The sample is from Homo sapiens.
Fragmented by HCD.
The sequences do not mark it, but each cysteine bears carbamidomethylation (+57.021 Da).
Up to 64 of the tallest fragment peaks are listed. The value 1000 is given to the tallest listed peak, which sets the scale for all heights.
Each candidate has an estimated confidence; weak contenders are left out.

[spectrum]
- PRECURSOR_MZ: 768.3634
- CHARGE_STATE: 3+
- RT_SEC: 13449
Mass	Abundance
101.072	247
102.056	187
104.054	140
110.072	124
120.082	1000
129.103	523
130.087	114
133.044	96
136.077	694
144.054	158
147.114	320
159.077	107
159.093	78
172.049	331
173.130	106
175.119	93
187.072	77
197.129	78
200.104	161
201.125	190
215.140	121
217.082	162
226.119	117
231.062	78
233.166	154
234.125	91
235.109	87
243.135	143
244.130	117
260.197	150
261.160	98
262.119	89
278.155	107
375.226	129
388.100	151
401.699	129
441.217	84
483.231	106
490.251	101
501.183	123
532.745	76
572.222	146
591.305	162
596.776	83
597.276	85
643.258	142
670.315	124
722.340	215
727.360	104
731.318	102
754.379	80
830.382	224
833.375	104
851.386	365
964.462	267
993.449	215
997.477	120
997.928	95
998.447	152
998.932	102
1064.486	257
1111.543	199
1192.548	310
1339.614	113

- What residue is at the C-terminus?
  Leucine or isoleucine [L/I].

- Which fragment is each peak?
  {"260.197": "y(2) +KL", "375.226": "y(3) +D", "490.251": "y(4) +D", "591.305": "y(5) +T", "722.340": "y(6) +M", "851.386": "y(7) +E", "964.462": "y(8) +L", "1111.543": "y(9) +F", "187.072": "b(2) +GE", "731.318": "b(6)", "830.382": "b(7) +V", "993.449": "b(8) +Y", "1064.486": "b(9) +A", "532.745": "b(9)(2+)", "1192.548": "b(10) +Q", "596.776": "b(10)(2+)", "1339.614": "b(11) +F", "670.315": "b(11)(2+)", "833.375": "y(7)-18", "159.077": "a(2)", "200.104": "int AQ", "215.140": "int LE-28", "217.082": "int TD", "231.062": "int DD", "233.166": "int FL-28", "235.109": "int YA", "243.135": "int LE", "244.130": "int DK", "261.160": "int FL", "101.072": "Q immonium", "102.056": "E immonium", "104.054": "M immonium", "120.082": "F immonium", "133.044": "C(cam) immonium", "136.077": "Y immonium", "597.276": "b(10)(2+) M+1"}

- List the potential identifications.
  - GECIRDVYAQFLEMTDDKL (0.99)